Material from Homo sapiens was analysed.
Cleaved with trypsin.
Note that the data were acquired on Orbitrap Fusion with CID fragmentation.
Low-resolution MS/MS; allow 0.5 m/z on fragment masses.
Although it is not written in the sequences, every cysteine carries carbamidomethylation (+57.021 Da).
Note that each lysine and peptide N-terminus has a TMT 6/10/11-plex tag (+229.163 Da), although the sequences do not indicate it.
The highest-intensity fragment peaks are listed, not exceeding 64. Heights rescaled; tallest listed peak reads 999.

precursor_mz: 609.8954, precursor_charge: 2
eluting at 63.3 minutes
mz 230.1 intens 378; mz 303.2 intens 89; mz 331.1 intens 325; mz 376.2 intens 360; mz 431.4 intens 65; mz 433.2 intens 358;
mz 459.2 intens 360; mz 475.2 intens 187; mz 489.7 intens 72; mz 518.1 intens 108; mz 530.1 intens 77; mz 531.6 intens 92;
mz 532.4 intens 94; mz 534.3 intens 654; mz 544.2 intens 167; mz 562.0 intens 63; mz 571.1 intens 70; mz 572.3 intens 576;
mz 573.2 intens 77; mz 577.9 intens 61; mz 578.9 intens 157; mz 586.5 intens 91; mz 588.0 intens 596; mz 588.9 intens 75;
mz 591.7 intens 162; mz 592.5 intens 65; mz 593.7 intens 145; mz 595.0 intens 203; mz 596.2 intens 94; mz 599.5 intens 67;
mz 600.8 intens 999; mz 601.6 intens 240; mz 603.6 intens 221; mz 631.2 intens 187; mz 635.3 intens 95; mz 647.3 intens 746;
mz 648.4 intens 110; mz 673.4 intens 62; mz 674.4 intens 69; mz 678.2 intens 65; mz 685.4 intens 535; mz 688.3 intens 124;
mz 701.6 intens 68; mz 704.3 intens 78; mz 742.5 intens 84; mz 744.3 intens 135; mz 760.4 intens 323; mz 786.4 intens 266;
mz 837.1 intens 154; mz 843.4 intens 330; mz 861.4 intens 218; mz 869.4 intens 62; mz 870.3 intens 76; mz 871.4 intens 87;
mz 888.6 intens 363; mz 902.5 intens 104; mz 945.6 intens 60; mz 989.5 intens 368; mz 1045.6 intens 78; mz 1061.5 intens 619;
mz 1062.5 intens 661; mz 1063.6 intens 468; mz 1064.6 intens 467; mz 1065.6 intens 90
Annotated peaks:
303.2,a1+
331.1,b1+
376.2,y1+
433.2,y2+
459.2,b2+
534.3,y3+
544.2,a3+
572.3,b3+
573.2,b3+ 13C
600.8,parent-H2O++
647.3,y4+
648.4,y4+ 13C
685.4,b4+
742.5,y5-H2O+
760.4,y5+
786.4,b5+
843.4,b6+
871.4,y6-NH3+
888.6,y6+
First choice: TQILTGK
Chance of being right: 0.99
Modified residues: only the fixed ones
Molecular formula: C49[13C]8H101N11[15N]2O15
Monoisotopic mass: 1217.7749 Da
Mass error: +1.1 ppm
Intensity explained: 47%
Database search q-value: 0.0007
Taxon: Homo sapiens